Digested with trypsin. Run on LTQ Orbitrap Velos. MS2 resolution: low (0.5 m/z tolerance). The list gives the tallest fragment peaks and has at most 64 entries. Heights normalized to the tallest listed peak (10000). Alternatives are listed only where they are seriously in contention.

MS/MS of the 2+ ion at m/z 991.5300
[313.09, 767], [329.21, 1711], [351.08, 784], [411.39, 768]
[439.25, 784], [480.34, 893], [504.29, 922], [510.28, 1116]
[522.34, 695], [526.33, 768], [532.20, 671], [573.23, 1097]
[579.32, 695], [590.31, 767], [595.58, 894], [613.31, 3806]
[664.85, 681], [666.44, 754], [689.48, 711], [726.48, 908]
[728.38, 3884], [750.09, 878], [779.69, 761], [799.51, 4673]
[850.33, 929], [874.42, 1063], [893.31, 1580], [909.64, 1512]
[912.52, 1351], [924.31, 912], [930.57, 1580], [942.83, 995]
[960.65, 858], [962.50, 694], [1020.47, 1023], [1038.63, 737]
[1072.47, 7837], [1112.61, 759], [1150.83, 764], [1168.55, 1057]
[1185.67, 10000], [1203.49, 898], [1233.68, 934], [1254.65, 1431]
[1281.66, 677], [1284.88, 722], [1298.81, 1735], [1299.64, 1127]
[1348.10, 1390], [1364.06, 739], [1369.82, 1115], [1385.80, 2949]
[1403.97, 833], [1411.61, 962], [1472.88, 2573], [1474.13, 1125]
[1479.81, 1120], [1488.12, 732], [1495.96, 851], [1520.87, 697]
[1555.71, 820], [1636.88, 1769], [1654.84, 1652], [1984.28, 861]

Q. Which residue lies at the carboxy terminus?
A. Arginine, i.e. R.

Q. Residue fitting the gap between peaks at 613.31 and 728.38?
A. Difference 115.07, in line with aspartate (D) (residue mass 115.03).

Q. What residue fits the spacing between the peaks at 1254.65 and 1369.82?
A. The distance between the peaks is 115.17, which fits the residue mass of aspartate (D), 115.03.

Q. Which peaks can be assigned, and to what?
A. 329.21 is y3 +GPR; 613.31 is y6 +NAV; 728.38 is y7 +D; 799.51 is y8 +A; 912.52 is y9 +L; 1072.47 is y10 +C[Carbamidomethyl]; 1185.67 is y11 +L; 1298.81 is y12 +I; 1385.80 is y13 +S; 1472.88 is y14 +S; 510.28 is b5; 1254.65 is b12; 1369.82 is b13 +D; 1168.55 is y11-NH3; 1281.66 is y12-NH3; 579.32 is b6-H2O; 666.44 is b7-H2O; 779.69 is b8-H2O; 1636.88 is b16-NH3; 1299.64 is y12 M+1

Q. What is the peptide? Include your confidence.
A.
- APIEVSSILC[Carbamidomethyl]LADNAVGPR - near certain

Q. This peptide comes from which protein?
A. Aminopeptidase, putative (LDBPK_332700, A0A3S7X742), residues 336 to 354 (other genes whose proteins hold it: 1).

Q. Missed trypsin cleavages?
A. None present.

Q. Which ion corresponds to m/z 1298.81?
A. The m/z 1298.81 peak is y12, meaning the last 12 residues (ILCLADNAVGPR), charge 1+.